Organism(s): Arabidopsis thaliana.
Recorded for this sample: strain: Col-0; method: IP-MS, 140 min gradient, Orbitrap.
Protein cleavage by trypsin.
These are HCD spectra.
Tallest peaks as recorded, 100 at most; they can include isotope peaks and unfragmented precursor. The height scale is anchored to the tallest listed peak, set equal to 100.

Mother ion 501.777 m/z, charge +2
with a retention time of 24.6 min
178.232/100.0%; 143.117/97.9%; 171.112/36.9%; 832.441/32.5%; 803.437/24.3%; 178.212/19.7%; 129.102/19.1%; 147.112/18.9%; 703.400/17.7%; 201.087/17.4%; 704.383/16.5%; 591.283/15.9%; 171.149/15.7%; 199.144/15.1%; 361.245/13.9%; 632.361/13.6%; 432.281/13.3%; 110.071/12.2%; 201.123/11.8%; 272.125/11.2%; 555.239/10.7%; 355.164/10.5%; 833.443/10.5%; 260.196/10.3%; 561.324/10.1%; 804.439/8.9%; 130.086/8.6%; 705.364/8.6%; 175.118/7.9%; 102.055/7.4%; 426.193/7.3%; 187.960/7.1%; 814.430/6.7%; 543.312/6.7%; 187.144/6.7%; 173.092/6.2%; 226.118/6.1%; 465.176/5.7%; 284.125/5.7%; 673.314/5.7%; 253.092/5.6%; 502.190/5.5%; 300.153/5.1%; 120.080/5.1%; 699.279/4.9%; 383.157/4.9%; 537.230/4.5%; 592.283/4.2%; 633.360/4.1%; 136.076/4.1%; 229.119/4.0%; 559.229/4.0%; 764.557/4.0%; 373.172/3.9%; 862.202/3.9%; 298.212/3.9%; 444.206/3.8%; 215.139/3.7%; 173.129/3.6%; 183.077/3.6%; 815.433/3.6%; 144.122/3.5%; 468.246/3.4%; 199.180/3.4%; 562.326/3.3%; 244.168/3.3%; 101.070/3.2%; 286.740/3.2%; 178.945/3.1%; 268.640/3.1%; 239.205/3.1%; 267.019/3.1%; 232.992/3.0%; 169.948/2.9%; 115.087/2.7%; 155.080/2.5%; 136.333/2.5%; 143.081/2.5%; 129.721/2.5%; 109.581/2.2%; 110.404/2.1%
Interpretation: AVEAAEATIK 99%
Modifications: none | Elemental formula: C43H75N11O16 | Theoretical neutral mass: 1001.5393 Da | Intensity explained: 43% | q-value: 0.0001 | Neutral mass: 1001.539 Da | Residues the ladder does not order: A1-V2
Assignments:
| m/z | ion |
|---|---|
| 102.06 | imm. E |
| 129.10 | y1-H2O |
| 130.09 | y1-NH3 |
| 143.12 | a2 |
| 144.12 | a2 isotope |
| 147.11 | y1 |
| 171.11 | b2 |
| 260.20 | y2 |
| 272.13 | internal EAA |
| 300.15 | b3 |
| 361.25 | y3 |
| 373.17 | internal AEAT |
| 432.28 | y4 |
| 543.31 | y5-H2O |
| 561.32 | y5 |
| 562.33 | y5 isotope |
| 632.36 | y6 |
| 633.36 | y6 isotope |
| 703.40 | y7 |
| 814.43 | y8-H2O |
| 815.43 | y8-H2O isotope |
| 832.44 | y8 |
| 833.44 | y8 isotope |